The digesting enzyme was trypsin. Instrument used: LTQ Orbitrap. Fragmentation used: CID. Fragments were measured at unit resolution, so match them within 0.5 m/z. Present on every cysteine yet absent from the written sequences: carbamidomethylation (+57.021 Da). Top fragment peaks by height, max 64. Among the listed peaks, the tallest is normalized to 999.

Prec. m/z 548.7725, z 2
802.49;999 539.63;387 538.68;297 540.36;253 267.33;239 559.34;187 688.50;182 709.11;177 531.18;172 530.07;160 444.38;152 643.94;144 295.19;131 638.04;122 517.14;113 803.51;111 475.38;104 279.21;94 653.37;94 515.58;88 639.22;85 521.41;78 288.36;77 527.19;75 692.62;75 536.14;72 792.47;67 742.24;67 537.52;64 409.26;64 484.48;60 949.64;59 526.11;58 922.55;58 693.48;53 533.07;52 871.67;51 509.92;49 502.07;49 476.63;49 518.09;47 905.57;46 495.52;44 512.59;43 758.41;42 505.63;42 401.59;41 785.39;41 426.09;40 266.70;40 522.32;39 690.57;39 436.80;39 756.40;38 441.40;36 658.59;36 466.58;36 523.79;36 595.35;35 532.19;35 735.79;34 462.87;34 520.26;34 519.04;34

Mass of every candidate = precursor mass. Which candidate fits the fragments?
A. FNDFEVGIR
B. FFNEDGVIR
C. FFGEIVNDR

Choose B, FFNEDGVIR.

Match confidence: 0.99
Peak labels: 288.36 y2 | 444.38 y4 | 559.34 y5 | 688.50 y6 | 802.49 y7 | 949.64 y8 | 475.38 y8²⁺ | 295.19 b2 | 409.26 b3 | 653.37 b5 | 922.55 b8 | 520.26 b4-H2O | 792.47 b7-NH3 | 905.57 b8-NH3 | 267.33 a2 | 539.63 precursor-H2O²⁺ | 803.51 y7 M+1